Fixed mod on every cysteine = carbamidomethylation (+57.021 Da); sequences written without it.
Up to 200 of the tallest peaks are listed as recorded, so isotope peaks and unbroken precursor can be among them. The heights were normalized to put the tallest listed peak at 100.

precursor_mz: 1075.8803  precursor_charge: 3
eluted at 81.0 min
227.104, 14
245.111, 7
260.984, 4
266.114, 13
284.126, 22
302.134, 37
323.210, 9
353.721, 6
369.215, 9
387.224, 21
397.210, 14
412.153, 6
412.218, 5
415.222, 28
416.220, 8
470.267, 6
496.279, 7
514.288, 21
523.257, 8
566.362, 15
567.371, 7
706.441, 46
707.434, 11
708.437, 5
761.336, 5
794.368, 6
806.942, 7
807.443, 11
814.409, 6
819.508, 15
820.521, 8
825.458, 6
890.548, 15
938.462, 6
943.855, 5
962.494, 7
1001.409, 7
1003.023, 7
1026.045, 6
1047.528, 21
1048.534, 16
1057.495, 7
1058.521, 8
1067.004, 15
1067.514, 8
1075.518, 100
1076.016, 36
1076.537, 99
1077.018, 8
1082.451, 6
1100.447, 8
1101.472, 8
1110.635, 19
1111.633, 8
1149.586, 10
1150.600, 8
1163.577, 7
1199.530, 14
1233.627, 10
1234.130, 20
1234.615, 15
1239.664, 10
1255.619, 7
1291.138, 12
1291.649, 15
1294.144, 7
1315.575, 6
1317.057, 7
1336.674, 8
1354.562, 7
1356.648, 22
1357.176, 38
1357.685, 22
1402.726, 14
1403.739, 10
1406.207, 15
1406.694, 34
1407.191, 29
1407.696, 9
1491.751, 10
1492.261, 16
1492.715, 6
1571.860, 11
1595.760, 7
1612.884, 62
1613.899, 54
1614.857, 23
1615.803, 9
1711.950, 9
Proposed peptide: [+42.0106]-TTGIVMDSGDGVTHTVPIYEGYALPHAILR (0.85)
PTMs: acetylation on the N-terminus; Chemical formula: C144H225N37O45S; Explained intensity: 41%; Bonds covered: 15 of 29; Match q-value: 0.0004; Observed mass: 3224.619 Da; Order not fixed by the main ion series: T1-T2, S8-V12, T13-T15, P17-I18, G21-Y22, P25-R30
Peak identities:
b2-H2O 227.104
b2 245.111
b3-H2O 284.126
b3 302.134
y6++ 353.721
a4 387.224
b4-H2O 397.210
b4 415.222
b5-H2O 496.279
b5 514.288
y6 706.441
y14++ 806.942
y14++ isotope 807.443
y7 819.508
y8 890.548
b10-H2O 1001.409
y18++ 1026.045
y10 1110.635
y10 isotope 1111.633
y23++ 1233.627
y23++ isotope 1234.130
y11 1239.664
y24++ 1291.138
y24++ isotope 1291.649
y25++ 1356.648
y12 1402.726
y12 isotope 1403.739
y26++ 1406.207
b16-H2O 1595.760
y14 1612.884
y14 isotope 1613.899
y15 1711.950

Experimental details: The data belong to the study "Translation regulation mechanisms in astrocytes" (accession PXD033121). organism=Mus musculus. The digestion used trypsin. These are HCD spectra acquired on Q Exactive HF.